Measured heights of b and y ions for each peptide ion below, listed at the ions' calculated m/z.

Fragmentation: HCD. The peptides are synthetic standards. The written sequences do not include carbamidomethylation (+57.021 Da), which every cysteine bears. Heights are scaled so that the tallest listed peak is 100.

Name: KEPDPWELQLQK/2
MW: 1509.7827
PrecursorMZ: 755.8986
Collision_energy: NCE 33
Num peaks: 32
147.113 20 y1+
258.145 51 b2+
275.171 17 y2+
355.198 2 b3+
377.182 1 b6++
388.255 22 y3+
441.703 3 b7++
470.225 49 b4+
472.764 2 y7++
498.245 3 b8++
516.314 23 y4+
521.290 94 y8++
562.275 3 b9++
567.277 1 b5+
578.803 7 y9++
618.817 4 b10++
627.330 28 y10++
629.398 31 y5+
682.846 1 b11++
691.851 1 y11++
753.357 3 b6+
758.441 27 y6+
882.399 10 b7+
944.520 14 y7+
995.483 7 b8+
1041.573 100 y8+
1123.542 10 b9+
1156.600 9 y9+
1236.626 10 b10+
1253.652 63 y10+
1364.684 6 b11+
1382.695 6 y11+

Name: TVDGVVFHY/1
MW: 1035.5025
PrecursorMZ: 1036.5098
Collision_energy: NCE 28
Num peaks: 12
182.081 3 y1+
201.123 3 b2+
319.140 100 y2+
373.172 9 b4+
466.208 91 y3+
472.240 24 b5+
565.277 48 y4+
571.309 18 b6+
718.377 11 b7+
721.367 42 y6+
836.394 19 y7+
855.436 60 b8+

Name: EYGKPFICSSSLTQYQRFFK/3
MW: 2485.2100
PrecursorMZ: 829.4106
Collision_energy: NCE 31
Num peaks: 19
147.113 10 y1+
293.113 4 b2+
294.181 4 y2+
350.135 2 b3+
559.293 3 y8++
597.351 6 y4+
725.409 7 y5+
746.383 3 y12++
826.398 15 y13++
882.941 12 y14++
888.473 10 y6+
956.475 9 y15++
1005.001 100 y16++
1016.531 9 y7+
1097.559 11 y18++
1117.579 19 y8+
1230.663 4 y9+
1317.695 4 y10+
1491.759 4 y12+

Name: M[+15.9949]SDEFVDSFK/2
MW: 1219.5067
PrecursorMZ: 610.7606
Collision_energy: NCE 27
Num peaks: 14
147.113 22 y1+
235.075 62 b2+
294.181 12 y2+
350.102 21 b3+
381.213 30 y3+
479.144 21 b4+
496.240 69 y4+
595.309 76 y5+
626.213 8 b5+
742.377 83 y6+
840.308 5 b7+
871.420 57 y7+
986.447 100 y8+
1073.479 53 y9+

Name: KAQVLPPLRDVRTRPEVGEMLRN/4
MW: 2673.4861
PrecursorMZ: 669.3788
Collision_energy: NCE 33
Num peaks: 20
133.061 44 y1+
200.139 14 b2+
328.198 5 b3+
427.266 4 b4+
519.616 100 y13+++
533.286 7 y4+
540.350 6 b5+
619.699 3 b16+++
651.335 7 y11++
662.329 4 y5+
712.388 48 y18+++
750.083 16 y19+++
778.920 7 y13++
783.106 14 y20+++
796.118 5 b21+++
825.792 20 y21+++
836.433 5 y14++
849.471 37 y22+++
1044.514 6 y9+
1118.668 15 b10+

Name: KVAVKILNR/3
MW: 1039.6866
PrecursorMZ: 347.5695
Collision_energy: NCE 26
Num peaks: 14
175.119 34 y1+
228.171 8 b2+
289.162 54 y2+
320.231 6 b6++
322.216 21 y5++
371.750 17 y6++
398.276 18 b4+
402.246 100 y3+
407.269 51 y7++
456.803 61 y8++
515.330 60 y4+
526.371 10 b5+
643.425 24 y5+
742.493 12 y6+

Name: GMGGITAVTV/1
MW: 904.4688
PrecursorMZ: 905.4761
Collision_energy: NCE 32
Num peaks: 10
189.069 16 b2+
219.134 62 y2+
246.091 27 b3+
303.112 73 b4+
318.202 13 y3+
416.196 51 b5+
517.244 56 b6+
588.281 100 b7+
687.349 48 b8+
788.397 12 b9+

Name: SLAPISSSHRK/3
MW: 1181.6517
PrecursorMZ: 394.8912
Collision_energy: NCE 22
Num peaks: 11
147.113 4 y1+
201.123 29 b2+
272.160 5 b3+
351.188 3 y6++
407.730 2 y7++
456.257 57 y8++
491.775 100 y9++
548.317 3 y10++
614.337 2 y5+
701.369 7 y6+
814.453 2 y7+